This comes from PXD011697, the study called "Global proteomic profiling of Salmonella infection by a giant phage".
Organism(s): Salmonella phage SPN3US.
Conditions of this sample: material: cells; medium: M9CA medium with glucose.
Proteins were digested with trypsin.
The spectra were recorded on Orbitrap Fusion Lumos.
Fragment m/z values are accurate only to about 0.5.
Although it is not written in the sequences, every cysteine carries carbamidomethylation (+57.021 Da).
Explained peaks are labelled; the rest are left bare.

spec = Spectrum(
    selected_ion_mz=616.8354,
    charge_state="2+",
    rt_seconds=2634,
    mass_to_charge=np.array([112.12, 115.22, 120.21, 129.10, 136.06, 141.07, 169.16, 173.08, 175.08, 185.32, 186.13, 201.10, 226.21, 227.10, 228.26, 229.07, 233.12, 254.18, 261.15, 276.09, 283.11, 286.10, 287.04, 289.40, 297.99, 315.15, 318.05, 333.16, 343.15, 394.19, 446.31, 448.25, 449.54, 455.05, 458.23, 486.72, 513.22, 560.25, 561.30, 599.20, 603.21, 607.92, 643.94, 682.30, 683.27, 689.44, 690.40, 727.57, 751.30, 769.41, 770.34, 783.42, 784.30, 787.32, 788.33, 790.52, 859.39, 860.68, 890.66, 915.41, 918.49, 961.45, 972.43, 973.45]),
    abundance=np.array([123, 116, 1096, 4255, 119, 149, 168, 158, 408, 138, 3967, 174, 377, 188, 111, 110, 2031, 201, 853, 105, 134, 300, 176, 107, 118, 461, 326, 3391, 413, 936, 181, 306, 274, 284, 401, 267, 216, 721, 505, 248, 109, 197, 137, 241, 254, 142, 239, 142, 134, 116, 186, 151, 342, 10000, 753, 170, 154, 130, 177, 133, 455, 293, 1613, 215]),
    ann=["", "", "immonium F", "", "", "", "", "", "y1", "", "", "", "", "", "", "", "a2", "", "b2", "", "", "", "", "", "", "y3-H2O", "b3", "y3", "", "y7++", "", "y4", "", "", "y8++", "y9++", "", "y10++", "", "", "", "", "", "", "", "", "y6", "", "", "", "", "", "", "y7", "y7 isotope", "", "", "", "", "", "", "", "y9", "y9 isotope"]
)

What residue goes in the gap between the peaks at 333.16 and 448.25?
The residue mass of aspartate (D) is 115.03, which matches the gap of 115.09.

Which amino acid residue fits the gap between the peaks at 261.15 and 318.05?
The difference is 56.90, which corresponds to glycine (G), residue mass 57.02.

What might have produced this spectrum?
LFGKPEIDGTR (confidence 0.99)

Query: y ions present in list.
y1, y3, y4, y6, y7, y8, y9 and y10.